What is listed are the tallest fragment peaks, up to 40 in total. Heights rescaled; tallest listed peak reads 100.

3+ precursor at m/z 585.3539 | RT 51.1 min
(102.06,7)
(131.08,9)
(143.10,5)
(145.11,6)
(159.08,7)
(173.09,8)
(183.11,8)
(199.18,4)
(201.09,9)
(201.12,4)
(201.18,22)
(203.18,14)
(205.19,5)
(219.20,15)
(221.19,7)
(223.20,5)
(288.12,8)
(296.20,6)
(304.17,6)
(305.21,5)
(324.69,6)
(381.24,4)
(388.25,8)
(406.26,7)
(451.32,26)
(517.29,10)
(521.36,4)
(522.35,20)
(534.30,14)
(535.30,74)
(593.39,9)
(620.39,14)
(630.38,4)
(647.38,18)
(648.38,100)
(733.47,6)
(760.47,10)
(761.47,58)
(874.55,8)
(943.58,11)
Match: (itraq8)-TELLLSAEAAK(itraq8)
Est. probability: 99%
Formula: C64[13C]14H136N18[15N]2O24 | Error: -2.7 ppm | Share of listed intensity explained: 72% | Backbone bonds with an ion: 8 of 10 | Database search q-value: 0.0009 | Precursor neutral mass: 1753.040 Da
Ions assigned: 648.38 -> b3; 535.30 -> b2; 761.47 -> b4; 451.32 -> y1; 522.35 -> y2; 620.39 -> a3; 943.58 -> b6-H2O; 517.29 -> b2-H2O; 201.09 -> internal AE; 593.39 -> y3; 131.08 -> internal SA-CO; 183.11 -> internal LS-H2O; 173.09 -> internal AE-CO; 874.55 -> b5; 288.12 -> internal SAE; 406.26 -> b1; 159.08 -> internal SA; 102.06 -> imm(E); 733.47 -> a4; 305.21 -> intact tag; 201.12 -> internal LS; 630.38 -> b3-H2O

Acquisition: The sample is from Rattus rattus. Sample conditions: material: INS-1E insulinoma cells; strain: INS-1E. The digesting enzyme was trypsin. Peptides were fragmented with HCD and the spectra were recorded on LTQ Orbitrap Velos.